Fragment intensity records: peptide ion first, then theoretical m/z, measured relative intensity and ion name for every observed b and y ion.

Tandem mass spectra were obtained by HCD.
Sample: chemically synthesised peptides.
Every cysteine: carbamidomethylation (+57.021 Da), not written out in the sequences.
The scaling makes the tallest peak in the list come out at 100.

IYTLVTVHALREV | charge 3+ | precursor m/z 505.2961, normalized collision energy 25
118.0863 : 3 y1+
277.1547 : 15 b2+
362.7086 : 4 y6++
378.2024 : 4 b3+
403.2299 : 2 y3+
412.2429 : 1 y7++
462.7667 : 6 y8++
512.3009 : 18 y9++
516.3140 : 2 y4+
568.8430 : 15 y10++
587.3511 : 8 y5+
619.3668 : 100 y11++
700.8984 : 37 y12++
724.4100 : 13 y6+
823.4785 : 4 y7+
924.5261 : 8 y8+
1023.5945 : 4 y9+

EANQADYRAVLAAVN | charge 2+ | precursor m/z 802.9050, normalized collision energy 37
133.0608 : 100 y1+
201.0870 : 15 b2+
232.1292 : 44 y2+
303.1663 : 3 y3+
315.1299 : 13 b3+
374.2034 : 2 y4+
443.1885 : 8 b4+
474.7121 : 8 b8++
510.2307 : 34 b9++
514.2256 : 6 b5+
559.7649 : 11 b10++
616.3069 : 4 b11++
629.2526 : 3 b6+
651.8255 : 2 b12++
813.4941 : 4 y8+
948.4170 : 12 b8+
976.5574 : 14 y9+
1019.4541 : 24 b9+
1118.5225 : 37 b10+
1162.6215 : 7 y11+
1231.6066 : 15 b11+
1290.6801 : 3 y12+
1302.6437 : 21 b12+
1373.6808 : 26 b13+
1472.7493 : 2 b14+

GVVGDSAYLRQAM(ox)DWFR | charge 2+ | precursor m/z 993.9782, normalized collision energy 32
157.0972 : 6 b2+
175.1190 : 29 y1+
322.1874 : 6 y2+
508.2667 : 100 y3+
623.2936 : 6 y4+
736.8588 : 3 y11++
780.3748 : 55 y12++
969.4247 : 3 y7+
1018.5316 : 6 b10+
1217.6273 : 3 b12+
1479.6897 : 16 b14+

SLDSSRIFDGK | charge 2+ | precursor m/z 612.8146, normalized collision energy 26
147.1128 : 7 y1+
201.1234 : 16 b2+
204.1343 : 100 y2+
316.1503 : 7 b3+
319.1612 : 11 y3+
455.2431 : 24 y8++
466.2296 : 6 y4+
512.7565 : 20 y9++
569.2986 : 7 y10++
579.3137 : 3 y5+
646.3155 : 5 b6+
735.4148 : 2 y6+
759.3995 : 5 b7+
822.4468 : 4 y7+
906.4680 : 9 b8+
909.4789 : 8 y8+
1021.4949 : 75 b9+
1024.5059 : 23 y9+
1078.5164 : 7 b10+